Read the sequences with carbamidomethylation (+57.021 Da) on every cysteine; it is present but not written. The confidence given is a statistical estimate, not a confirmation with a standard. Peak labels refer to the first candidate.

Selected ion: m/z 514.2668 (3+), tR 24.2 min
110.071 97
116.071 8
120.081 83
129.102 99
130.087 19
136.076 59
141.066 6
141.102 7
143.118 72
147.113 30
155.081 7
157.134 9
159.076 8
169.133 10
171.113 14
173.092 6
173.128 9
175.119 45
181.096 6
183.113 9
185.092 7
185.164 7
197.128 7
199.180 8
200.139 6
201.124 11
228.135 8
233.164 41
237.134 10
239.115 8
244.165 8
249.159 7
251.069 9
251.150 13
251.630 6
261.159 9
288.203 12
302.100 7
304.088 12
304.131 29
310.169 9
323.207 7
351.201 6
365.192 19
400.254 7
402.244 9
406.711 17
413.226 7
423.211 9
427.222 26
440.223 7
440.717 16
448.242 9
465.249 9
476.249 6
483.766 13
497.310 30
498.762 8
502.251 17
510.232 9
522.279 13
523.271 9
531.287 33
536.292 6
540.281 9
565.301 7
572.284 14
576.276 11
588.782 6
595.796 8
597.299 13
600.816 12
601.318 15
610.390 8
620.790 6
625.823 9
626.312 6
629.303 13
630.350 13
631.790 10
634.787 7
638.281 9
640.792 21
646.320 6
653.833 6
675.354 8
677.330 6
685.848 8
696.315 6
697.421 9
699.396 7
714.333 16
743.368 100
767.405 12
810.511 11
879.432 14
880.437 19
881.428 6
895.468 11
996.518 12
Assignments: 175.119 [y1] | 402.244 [y3] | 531.287 [y4] | 630.350 [y5] | 767.405 [y6] | 895.468 [y8] | 448.242 [y8^2] | 996.518 [y9] | 498.762 [y9^2] | 572.284 [y10^2] | 629.303 [y11^2] | 685.848 [y12^2] | 171.113 [b2] | 646.320 [b6] | 540.281 [y10-CH4SO^2] | 597.299 [y11-CH4SO^2] | 620.790 [y11-NH3^2] | 677.330 [y12-NH3^2] | 143.118 [a2] | 365.192 [int GAHV] | 110.071 [imm. H]
Top candidate: GIINM[Oxidation]TGAHVELNR - 0.99
Formula: C64H109N21O21S; Calculated mass: 1539.7828 Da; Precursor error: -2.7 ppm; Bonds covered: 10 of 13; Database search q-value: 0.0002

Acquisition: Source organism: Pocillopora acuta. Proteins were proteolysed with trypsin. The measurements used Q Exactive HF as the mass spectrometer and HCD for fragmentation.